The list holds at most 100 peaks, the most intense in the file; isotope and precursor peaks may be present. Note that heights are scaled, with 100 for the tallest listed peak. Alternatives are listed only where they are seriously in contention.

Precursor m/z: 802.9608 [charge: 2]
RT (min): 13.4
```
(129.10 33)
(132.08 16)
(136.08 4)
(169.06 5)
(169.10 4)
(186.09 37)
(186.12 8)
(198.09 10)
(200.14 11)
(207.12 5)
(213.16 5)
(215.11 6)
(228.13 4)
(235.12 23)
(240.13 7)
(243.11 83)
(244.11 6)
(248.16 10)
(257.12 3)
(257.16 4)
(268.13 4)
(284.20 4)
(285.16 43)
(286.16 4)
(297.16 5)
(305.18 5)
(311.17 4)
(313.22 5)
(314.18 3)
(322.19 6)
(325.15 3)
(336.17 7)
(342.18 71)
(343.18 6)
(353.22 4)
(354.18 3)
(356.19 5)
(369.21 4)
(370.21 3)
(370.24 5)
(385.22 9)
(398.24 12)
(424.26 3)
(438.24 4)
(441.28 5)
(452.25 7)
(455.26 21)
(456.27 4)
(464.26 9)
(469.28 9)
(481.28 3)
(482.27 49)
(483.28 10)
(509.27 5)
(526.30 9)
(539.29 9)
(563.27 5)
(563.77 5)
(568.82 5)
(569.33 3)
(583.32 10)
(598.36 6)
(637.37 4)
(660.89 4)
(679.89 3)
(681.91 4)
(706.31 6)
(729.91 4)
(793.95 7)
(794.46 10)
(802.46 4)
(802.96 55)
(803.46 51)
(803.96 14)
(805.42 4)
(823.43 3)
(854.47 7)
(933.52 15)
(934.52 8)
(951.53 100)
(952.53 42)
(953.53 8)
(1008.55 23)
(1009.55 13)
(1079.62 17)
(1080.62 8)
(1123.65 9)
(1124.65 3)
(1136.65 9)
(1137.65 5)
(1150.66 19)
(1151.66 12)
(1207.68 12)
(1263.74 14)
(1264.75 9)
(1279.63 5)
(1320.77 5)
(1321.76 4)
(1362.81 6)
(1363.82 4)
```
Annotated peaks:
  129.10 y1-H2O
  200.14 internal-AK
  207.12 internal-PH-CO
  213.16 internal-VL
  215.11 a2
  228.13 internal-QV
  235.12 internal-PH
  243.11 b2
  244.11 b2 isotope
  248.16 y2
  284.20 internal-VLA
  313.22 internal-LAK
  314.18 a3
  325.15 b3-NH3
  336.17 internal-TPH
  342.18 b3
  343.18 b3 isotope
  369.21 internal-PGTI
  385.22 y3
  438.24 b4-NH3
  455.26 b4
  456.27 b4 isotope
  464.26 y4-H2O
  482.27 y4
  483.28 y4 isotope
  509.27 b5-NH3
  526.30 b5
  583.32 y5
  637.37 b6-NH3
  681.91 y13++
  729.91 b14++
  793.95 parent-H2O++
  794.46 parent-H2O++ isotope
  802.96 parent++
  803.46 parent++ isotope
  803.96 parent++ 2nd isotope
  854.47 y8
  933.52 y9-H2O
  934.52 y9-H2O isotope
  951.53 y9
  952.53 y9 isotope
  953.53 y9 2nd isotope
  1079.62 y10
  1080.62 y10 isotope
  1123.65 b11
  1124.65 b11 isotope
  1150.66 y11
  1151.66 y11 isotope
  1263.74 y12
  1264.75 y12 isotope
  1362.81 y13
  1363.82 y13 isotope
Suggested sequence: [Carbamidomethyl]-GQVLAKPGTITPHTK - 55%
Precursor neutral mass: 1603.907 Da

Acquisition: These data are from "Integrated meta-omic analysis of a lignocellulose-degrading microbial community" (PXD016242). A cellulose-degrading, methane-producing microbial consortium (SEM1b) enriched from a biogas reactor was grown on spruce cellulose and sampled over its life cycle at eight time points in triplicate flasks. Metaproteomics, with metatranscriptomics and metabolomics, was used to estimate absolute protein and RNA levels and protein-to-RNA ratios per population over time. Recorded for this sample: organism: SEM1b microbial consortium (Ruminiclostridium thermocellum, Coprothermobacter proteolyticus, Methanothermobacter thermautotrophicus and others); material: cells from culture; medium: spruce cellulose medium; time: 38 h. The protease here was trypsin. The instrument was Q Exactive, and the fragmentation method was HCD.